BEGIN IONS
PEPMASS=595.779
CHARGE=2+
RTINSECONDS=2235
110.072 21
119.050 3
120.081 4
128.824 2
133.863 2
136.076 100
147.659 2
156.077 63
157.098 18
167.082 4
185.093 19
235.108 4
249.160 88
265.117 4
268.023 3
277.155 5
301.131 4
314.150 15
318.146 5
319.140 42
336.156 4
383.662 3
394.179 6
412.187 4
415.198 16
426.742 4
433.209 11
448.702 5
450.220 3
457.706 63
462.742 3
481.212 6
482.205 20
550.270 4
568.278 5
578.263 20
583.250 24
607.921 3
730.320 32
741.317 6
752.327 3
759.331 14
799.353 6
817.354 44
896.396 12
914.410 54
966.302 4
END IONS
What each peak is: 110.072: immonium H; 120.081: immonium F; 136.076: immonium Y; 156.077: y1; 157.098: internal PS-CO; 167.082: internal PS-H2O; 185.093: internal PS; 235.108: internal SF; 249.160: a2; 265.117: internal TY; 277.155: b2; 301.131: y2-H2O; 318.146: internal SFT-H2O; 319.140: y2; 336.156: internal SFT; 394.179: internal FTY-H2O; 412.187: internal FTY; 433.209: internal PSFT; 448.702: y7-H2O^2+; 457.706: y7^2+; 482.205: y3; 583.250: y4; 730.320: y5; 759.331: internal PSFTYY; 817.354: y6; 896.396: y7-H2O; 914.410: y7
Suggested sequence: IYPSFTYYH, probability 99%
Elemental formula: C60H75N11O15
Theoretical neutral mass: 1189.5444 Da
Explained intensity: 86%
Bonds covered: 7 of 8

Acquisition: Organism(s): Homo sapiens. Fragmentation used: HCD.